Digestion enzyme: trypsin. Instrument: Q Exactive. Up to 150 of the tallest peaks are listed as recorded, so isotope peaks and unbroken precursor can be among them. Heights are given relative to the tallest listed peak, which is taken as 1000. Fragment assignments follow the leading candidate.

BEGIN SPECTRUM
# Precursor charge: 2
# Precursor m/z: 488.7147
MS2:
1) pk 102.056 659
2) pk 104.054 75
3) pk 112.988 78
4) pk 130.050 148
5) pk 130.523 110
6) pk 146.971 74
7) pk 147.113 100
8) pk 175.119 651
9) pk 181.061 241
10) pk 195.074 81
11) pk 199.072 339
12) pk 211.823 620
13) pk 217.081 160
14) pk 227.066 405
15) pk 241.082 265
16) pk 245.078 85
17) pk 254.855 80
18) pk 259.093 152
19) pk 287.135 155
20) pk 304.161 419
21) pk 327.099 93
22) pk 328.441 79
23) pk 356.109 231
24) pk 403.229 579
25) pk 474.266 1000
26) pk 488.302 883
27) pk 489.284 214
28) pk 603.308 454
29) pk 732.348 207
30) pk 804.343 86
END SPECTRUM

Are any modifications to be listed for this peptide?
No, nothing to report.

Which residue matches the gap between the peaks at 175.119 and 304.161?
Gap: 129.042 | Match: glutamate (E) | Residue mass: 129.043

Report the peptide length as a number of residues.
Peptide length = 8 residues.

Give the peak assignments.
102.06 a1, 175.12 y1, 217.08 a2, 227.07 b2-H2O, 241.08 EE-H2O internal, 245.08 b2, 259.09 EE internal, 287.14 y2-NH3, 304.16 y2, 356.11 b3-H2O, 403.23 y3, 474.27 y4, 603.31 y5, 732.35 y6

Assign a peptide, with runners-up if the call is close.
EDEEAVER - 0.99

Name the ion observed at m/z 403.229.
The annotation at m/z 403.229 is y3, which stands for the last 3 residues (VER), charge 1+.

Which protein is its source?
Probable siderophore transport system ATP-binding protein YusV (yusV, O32188), residues 117 to 124.

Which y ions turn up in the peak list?
y1, y2, y3, y4, y5 and y6.